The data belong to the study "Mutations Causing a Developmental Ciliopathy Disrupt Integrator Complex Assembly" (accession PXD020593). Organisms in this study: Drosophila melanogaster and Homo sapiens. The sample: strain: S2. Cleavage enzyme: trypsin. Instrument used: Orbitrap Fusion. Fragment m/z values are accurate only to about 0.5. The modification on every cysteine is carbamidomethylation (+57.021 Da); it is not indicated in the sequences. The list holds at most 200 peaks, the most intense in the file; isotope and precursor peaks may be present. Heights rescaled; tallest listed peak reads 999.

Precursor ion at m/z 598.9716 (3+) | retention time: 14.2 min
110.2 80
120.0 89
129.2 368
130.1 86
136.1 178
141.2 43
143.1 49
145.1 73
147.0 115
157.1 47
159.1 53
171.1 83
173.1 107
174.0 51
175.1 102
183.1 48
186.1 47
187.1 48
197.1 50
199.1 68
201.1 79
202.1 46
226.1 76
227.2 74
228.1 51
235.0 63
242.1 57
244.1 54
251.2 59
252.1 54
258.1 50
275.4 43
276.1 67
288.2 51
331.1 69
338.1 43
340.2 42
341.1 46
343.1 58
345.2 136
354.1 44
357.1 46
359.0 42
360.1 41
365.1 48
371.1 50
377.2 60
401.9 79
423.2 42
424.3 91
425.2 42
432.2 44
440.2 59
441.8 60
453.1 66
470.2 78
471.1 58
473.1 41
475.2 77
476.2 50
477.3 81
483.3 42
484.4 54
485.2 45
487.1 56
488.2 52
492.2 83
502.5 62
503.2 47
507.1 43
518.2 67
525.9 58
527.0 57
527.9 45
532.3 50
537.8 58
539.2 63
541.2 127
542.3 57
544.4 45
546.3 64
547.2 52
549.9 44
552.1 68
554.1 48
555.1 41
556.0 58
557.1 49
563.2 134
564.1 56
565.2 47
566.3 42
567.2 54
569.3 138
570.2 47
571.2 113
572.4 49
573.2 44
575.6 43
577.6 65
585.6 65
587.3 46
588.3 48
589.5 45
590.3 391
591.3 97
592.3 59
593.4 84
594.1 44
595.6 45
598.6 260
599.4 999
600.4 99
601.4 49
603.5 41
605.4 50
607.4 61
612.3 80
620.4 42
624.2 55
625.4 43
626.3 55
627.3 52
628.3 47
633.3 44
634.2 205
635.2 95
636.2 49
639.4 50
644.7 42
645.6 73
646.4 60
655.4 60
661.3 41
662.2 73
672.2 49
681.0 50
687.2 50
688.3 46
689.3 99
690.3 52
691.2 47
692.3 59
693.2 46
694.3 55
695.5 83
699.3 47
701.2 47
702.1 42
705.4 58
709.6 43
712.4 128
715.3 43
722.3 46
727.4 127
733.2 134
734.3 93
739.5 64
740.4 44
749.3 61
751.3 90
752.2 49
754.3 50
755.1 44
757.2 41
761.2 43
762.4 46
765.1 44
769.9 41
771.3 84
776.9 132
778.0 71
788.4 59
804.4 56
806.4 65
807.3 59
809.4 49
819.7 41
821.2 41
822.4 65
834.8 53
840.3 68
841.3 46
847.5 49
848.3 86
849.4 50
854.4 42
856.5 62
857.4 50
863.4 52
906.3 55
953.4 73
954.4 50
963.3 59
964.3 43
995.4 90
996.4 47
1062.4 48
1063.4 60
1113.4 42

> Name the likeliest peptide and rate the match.
KQVNYTDGGVVAADTTR
Posterior probability: 0.99

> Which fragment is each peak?
b(2)++ 129.2 | imm Y 136.1 | y(1) 175.1 | y(2) 276.1 | y(3) 377.2 | b(4) 470.2 | y(4) 492.2 | y(5) 563.2 | y(5) isotope 564.1 | b(5) 633.3 | y(6) 634.2 | y(6) isotope 635.2 | y(7) 733.2 | b(8) 906.3 | b(9) 963.3 | b(9) isotope 964.3 | b(10) 1062.4

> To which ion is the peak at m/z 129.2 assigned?
Peak at m/z 129.2, assigned b(2)++: the first 2 residues (KQ), charge 2+.